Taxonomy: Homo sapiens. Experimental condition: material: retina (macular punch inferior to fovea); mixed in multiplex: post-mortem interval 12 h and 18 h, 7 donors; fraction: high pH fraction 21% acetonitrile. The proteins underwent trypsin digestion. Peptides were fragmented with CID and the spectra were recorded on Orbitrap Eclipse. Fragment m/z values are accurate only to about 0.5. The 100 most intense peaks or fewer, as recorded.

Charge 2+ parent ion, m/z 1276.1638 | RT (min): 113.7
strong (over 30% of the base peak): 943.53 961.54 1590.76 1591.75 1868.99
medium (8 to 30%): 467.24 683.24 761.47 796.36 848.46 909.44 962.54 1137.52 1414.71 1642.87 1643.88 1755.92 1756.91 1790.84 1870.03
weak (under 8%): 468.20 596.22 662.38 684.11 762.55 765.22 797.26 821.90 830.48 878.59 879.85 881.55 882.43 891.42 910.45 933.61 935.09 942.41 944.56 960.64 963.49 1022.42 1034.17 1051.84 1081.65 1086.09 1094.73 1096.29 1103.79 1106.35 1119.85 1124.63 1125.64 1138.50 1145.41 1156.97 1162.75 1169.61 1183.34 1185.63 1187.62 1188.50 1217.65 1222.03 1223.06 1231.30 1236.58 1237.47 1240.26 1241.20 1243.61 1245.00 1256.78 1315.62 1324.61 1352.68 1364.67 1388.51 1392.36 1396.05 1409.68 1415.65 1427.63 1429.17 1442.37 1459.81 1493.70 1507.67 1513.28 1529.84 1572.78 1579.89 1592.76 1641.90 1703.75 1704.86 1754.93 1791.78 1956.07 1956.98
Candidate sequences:
  [TMTpro]-VEEVSLPEQVDIIISEPMGY (99%)
Modified residues: a TMTpro tag on the N-terminus | Calculated monoisotopic mass: 2550.3100 Da | Intensity explained: 83% | Protein match: Histone-arginine methyltransferase CARM1 (CARM1, Q86X55) | Termini: one end was not made by the enzyme
Fragment annotation:
| m/z | ion |
|---|---|
| 467.24 | y4 |
| 596.22 | y5 |
| 683.24 | y6 |
| 796.36 | y7 |
| 909.44 | y8 |
| 1022.42 | y9 |
| 1137.52 | y10 |
| 1236.58 | y11 |
| 1364.67 | y12 |
| 1493.70 | y13 |
| 1590.76 | y14 |
| 1703.75 | y15 |
| 1790.84 | y16 |
| 662.38 | b3 |
| 761.47 | b4 |
| 848.46 | b5 |
| 961.54 | b6 |
| 1315.62 | b9 |
| 1414.71 | b10 |
| 1529.84 | b11 |
| 1642.87 | b12 |
| 1755.92 | b13 |
| 1868.99 | b14 |
| 1956.07 | b15 |
| 1572.78 | y14-H2O |
| 830.48 | b5-H2O |
| 943.53 | b6-H2O |
| 933.61 | a6 |
| 468.20 | y4+i |
| 684.11 | y6+i |
| 762.55 | b4+i |
| 797.26 | y7+i |
| 910.45 | y8+i |
| 944.56 | b6-H2O+i |
| 962.54 | b6+i |
| 1138.50 | y10+i |
| 1415.65 | b10+i |
| 1591.75 | y14+i |
| 1643.88 | b12+i |
| 1704.86 | y15+i |
| 1756.91 | b13+i |
| 1791.78 | y16+i |
| 1870.03 | b14+i |
| 1956.98 | b15+i |